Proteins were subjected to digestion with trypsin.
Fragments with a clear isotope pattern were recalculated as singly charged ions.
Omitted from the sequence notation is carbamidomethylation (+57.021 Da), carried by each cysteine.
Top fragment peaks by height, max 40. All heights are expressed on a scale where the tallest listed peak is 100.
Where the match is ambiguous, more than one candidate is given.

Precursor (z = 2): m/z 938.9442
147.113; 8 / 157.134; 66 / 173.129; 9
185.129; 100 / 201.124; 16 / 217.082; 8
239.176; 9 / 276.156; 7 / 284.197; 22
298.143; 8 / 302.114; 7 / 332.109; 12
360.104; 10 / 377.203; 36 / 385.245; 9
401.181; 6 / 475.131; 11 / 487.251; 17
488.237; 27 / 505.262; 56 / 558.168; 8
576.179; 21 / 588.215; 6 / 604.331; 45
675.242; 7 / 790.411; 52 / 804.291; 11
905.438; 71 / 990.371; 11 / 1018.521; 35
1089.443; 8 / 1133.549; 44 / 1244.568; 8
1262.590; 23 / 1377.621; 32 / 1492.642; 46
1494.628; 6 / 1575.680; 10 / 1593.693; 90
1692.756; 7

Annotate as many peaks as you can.
147.113 = y1, 276.156 = y2, 377.203 = y3, 505.262 = y4, 604.331 = y5, 790.411 = y6, 905.438 = y7, 1018.521 = y8, 1133.549 = y9, 1262.590 = y10, 1377.621 = y11, 1492.642 = y12, 1593.693 = y13, 1692.756 = y14, 185.129 = b2, 284.197 = b3, 385.245 = b4, 487.251 = y4-H2O, 488.237 = y4-NH3, 1575.680 = y13-H2O, 157.134 = a2, 173.129 = int. VT-CO, 201.124 = int. VT, 217.082 = int. TD, 302.114 = int. DW, 332.109 = int. TDD, 360.104 = int. DDE, 401.181 = int. DWV, 475.131 = int. DDED

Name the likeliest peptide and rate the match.
ALVTDDEDIDWVQTEK
Assignment confidence: 0.99
Could also be: none in contention

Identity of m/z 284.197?
Peak at m/z 284.197, assigned b3: the first 3 residues (ALV), charge 1+.

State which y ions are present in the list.
y1, y2, y3, y4, y5, y6, y7, y8, y9, y10, y11, y12, y13 and y14.